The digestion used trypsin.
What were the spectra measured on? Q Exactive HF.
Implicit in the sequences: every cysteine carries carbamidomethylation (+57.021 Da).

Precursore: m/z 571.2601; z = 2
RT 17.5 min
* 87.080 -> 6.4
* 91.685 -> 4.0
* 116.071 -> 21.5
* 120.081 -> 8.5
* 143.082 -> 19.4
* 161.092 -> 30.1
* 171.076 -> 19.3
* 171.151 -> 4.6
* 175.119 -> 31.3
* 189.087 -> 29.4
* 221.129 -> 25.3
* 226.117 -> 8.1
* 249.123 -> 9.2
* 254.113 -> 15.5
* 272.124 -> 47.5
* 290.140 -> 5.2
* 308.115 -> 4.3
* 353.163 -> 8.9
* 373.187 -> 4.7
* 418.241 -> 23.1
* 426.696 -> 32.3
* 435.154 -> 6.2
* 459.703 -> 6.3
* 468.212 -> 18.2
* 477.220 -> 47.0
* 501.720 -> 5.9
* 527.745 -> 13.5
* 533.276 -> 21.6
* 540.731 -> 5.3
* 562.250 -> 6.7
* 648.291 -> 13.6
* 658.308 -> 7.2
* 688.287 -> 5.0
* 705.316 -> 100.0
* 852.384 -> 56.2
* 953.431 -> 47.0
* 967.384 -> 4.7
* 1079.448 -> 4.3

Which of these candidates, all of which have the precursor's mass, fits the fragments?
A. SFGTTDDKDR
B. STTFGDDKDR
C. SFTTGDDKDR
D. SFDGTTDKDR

B, peptide STTFGDDKDR.

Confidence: 99%
Labelled peaks: 120.081 -> immonium F, 161.092 -> a2+, 171.076 -> b2-H2O+, 175.119 -> y1+, 189.087 -> b2+, 221.129 -> TF-CO internal, 249.123 -> TF internal, 272.124 -> b3-H2O+, 290.140 -> b3+, 353.163 -> y6++, 418.241 -> y3+, 426.696 -> b8++, 435.154 -> FGDD internal, 468.212 -> y8-H2O++, 477.220 -> y8++, 527.745 -> y9++, 533.276 -> y4+, 562.250 -> precursor-H2O++, 648.291 -> y5+, 688.287 -> y6-NH3+, 705.316 -> y6+, 852.384 -> b8+, 953.431 -> y8+, 967.384 -> b9+